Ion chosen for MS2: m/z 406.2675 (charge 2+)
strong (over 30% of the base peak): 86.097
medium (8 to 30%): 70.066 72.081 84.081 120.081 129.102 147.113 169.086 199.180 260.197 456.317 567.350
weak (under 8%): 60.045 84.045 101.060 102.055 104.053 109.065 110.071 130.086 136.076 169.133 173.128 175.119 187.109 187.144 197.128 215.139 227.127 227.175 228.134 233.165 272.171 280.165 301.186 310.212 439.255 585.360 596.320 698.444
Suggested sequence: LLEPVLK
Assignment confidence: probable
Modified residues: none; Elemental formula: C39H70N8O10; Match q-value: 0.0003; Precursor neutral mass: 810.520 Da
Ions assigned: 86.097 Imm-L/I, 199.180 a2, 70.066 Imm-P, 72.081 Imm-V, 456.317 y4, 260.197 y2, 129.102 y1-H2O, 147.113 y1, 567.350 y5-H2O, 84.081 Imm-K-NH3, 227.175 b2, 585.360 y5, 197.128 int. PV, 698.444 y6, 130.086 y1-NH3, 169.133 int. PV-CO, 84.045 Imm-E-H2O, 310.212 int. PVL, 102.055 Imm-E, 439.255 int. LEPV

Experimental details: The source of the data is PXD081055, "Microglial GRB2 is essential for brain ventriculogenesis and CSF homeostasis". Sample species: Mus musculus. The peptides come from proteins digested with trypsin. MS instrument: Q Exactive Plus | fragmentation: HCD.